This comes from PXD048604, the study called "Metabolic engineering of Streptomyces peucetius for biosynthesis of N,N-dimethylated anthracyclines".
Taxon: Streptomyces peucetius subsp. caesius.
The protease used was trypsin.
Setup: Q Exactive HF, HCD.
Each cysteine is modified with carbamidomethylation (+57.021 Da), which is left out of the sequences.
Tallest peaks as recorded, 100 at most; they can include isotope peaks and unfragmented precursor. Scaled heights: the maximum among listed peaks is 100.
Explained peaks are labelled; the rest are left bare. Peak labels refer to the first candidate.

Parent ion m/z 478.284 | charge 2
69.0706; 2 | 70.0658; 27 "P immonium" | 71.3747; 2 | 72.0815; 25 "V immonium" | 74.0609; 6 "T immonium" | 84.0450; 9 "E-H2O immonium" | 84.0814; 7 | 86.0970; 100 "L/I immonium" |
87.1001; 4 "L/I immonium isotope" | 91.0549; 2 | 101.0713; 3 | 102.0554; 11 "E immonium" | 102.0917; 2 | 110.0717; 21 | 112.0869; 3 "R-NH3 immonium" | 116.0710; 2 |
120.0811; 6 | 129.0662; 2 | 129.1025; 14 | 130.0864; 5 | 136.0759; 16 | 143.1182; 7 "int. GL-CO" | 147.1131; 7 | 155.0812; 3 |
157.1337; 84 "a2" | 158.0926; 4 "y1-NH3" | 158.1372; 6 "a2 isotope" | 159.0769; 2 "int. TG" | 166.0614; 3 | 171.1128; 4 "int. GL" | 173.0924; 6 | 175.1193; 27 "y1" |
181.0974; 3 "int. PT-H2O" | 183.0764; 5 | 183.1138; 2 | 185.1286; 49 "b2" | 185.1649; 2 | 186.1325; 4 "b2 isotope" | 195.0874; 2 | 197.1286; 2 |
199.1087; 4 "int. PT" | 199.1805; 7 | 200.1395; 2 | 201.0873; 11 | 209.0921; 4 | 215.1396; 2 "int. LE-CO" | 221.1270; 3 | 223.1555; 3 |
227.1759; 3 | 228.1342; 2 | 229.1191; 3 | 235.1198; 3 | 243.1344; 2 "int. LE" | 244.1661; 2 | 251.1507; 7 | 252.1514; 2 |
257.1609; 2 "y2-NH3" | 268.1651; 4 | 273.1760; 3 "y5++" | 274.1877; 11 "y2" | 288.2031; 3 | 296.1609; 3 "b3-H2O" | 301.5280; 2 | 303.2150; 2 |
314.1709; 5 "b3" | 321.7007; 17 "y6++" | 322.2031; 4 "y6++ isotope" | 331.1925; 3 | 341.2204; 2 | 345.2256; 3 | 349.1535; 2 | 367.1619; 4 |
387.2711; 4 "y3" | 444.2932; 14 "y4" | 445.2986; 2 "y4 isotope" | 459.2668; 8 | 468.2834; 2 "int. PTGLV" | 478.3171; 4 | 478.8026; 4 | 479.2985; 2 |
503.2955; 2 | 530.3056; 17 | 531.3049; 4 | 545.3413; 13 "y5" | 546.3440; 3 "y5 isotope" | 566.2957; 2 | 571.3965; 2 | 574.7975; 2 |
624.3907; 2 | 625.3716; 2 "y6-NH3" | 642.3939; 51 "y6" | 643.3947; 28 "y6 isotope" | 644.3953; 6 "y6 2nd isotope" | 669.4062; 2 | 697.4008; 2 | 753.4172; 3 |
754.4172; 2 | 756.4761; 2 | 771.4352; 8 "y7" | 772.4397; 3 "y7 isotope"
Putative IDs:
  ALEPTGLVR | 99%
Modifications: none | Molecular formula: C42H74N12O13 | Cleavages seen: 7 of 8 | Residues the ladder does not order: A1-L2
Likely interfering peptide: EAILANAVR, charge 2, m/z 478.78; its peaks: b2 201.0873, y3 345.2256, y4 459.2668, y5 530.3056, y7 756.4761